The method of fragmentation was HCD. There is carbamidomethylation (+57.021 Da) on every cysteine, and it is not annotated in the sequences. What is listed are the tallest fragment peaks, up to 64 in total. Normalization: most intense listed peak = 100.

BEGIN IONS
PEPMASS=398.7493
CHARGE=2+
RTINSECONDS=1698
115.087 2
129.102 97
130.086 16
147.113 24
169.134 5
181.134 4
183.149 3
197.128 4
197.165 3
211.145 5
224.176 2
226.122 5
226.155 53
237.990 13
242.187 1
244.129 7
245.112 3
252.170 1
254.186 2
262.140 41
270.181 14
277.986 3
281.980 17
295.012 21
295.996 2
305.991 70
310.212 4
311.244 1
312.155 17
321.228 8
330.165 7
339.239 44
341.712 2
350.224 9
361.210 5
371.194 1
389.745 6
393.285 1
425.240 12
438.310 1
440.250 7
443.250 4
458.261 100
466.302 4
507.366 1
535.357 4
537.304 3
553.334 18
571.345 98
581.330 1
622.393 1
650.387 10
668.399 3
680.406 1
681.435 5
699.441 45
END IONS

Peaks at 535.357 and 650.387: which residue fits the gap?
Gap: 115.030 | Match: aspartate (D) | Residue mass: 115.027

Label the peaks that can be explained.
147.11 -> y1; 262.14 -> y2; 361.21 -> y3; 458.26 -> y4; 571.35 -> y5; 699.44 -> y6; 350.22 -> y6(2+); 226.16 -> b2; 339.24 -> b3; 535.36 -> b5; 650.39 -> b6; 129.10 -> y1-H2O; 130.09 -> y1-NH3; 244.13 -> y2-H2O; 245.11 -> y2-NH3; 440.25 -> y4-H2O; 553.33 -> y5-H2O; 681.44 -> y6-H2O; 341.71 -> y6-NH3(2+); 321.23 -> b3-H2O; 311.24 -> a3; 507.37 -> a5; 622.39 -> a6; 389.75 -> precursor-H2O(2+); 169.13 -> int PV-CO; 183.15 -> int LP-CO; 197.13 -> int PV; 211.15 -> int LP; 242.19 -> int KL; 310.21 -> int LPV; 312.16 -> int PVD; 425.24 -> int LPVD; 438.31 -> int KLPV

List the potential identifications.
PKLPVDK
Confidence in the match: 99%

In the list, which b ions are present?
b2, b3, b5 and b6.

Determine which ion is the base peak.
The ion at m/z 458.261 is y4, corresponding to the last 4 residues (PVDK), charge 1+.

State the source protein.
ADP-ribosylation factor-binding protein GGA2 (GGA2, Q9UJY4), residues 165 to 171.

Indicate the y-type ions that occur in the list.
y1, y2, y3, y4, y5 and y6.